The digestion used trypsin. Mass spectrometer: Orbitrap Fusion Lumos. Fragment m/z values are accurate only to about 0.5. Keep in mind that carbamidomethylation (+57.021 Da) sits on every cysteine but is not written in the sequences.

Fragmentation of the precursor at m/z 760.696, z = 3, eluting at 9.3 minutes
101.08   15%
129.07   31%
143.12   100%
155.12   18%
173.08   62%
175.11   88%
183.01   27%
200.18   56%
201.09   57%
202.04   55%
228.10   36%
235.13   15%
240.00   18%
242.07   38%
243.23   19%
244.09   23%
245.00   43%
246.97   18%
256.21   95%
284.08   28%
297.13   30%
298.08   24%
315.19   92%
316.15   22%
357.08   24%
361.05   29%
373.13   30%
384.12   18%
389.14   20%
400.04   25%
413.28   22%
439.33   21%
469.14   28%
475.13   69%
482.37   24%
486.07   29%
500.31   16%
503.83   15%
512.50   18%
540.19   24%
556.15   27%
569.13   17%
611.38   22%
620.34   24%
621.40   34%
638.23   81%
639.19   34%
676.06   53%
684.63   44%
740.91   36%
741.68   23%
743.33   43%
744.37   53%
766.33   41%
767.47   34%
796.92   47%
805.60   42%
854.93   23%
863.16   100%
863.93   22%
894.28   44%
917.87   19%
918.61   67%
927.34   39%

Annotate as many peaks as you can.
{"y_1 +R": 175.11, "y_3 +AD": 361.05, "y_4 +N": 475.13, "y_5 +Y": 638.23, "y_6 +K": 766.33, "y_7 +Q": 894.28, "y_12 2+": 740.91, "y_13 2+ +E": 805.60, "y_14 2+ +D": 863.16, "y_15 2+ +Q": 927.34, "b_2 +LS": 201.09, "b_3 +N": 315.19, "y_10-H2O 2+": 611.38, "y_15-H2O 2+": 917.87, "b_2-H2O": 183.01, "b_3-H2O": 297.13, "a_2": 173.08, "y_8 2+ or b_9-H2O 2+": 512.50, "b_5 or y_9 2+": 556.15, "y_10 2+ or b_11-H2O 2+": 620.34, "y_11 2+ or b_12-H2O 2+": 684.63, "y_5 iso1": 639.19}

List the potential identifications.
LSNLQDELQESEQKYNADR
Match confidence: 0.99